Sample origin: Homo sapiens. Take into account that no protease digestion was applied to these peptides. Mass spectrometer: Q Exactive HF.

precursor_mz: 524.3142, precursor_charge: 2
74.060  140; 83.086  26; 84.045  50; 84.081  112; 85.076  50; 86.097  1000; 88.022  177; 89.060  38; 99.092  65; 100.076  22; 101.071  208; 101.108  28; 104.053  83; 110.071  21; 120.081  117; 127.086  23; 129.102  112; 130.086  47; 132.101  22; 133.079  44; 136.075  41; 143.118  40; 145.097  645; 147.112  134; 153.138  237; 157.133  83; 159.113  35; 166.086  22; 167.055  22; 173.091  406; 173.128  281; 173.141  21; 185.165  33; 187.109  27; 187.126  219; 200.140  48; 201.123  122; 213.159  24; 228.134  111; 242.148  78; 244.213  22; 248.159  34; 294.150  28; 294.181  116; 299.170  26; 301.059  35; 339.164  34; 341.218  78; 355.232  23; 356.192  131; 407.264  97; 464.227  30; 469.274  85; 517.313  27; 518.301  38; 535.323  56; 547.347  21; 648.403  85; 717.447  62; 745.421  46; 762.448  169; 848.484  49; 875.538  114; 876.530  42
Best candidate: TAINLQLFK (high)
Modifications: none | Molecular formula: C49H82N12O13 | Monoisotopic mass: 1046.6124 Da | Precursor error: +1.4 ppm | Intensity explained: 67%
Annotated peaks:
86.10	L/I immonium
145.10	a2
173.09	b2
101.07	Q immonium
762.45	y6
74.06	a1
147.11	y1
356.19	internal NLQ
120.08	F immonium
294.18	y2
875.54	y7
129.10	y1-H2O
84.08	K-NH3 immonium
228.13	internal IN
407.26	y3
648.40	y5
469.27	internal INLQ
242.15	internal LQ
341.22	internal INL
535.32	y4
84.05	Q-NH3 immonium
200.14	internal IN-CO
130.09	y1-NH3
745.42	y6-NH3
518.30	y4-NH3
101.11	K immonium
517.31	y4-H2O
299.17	internal AIN
355.23	internal LQL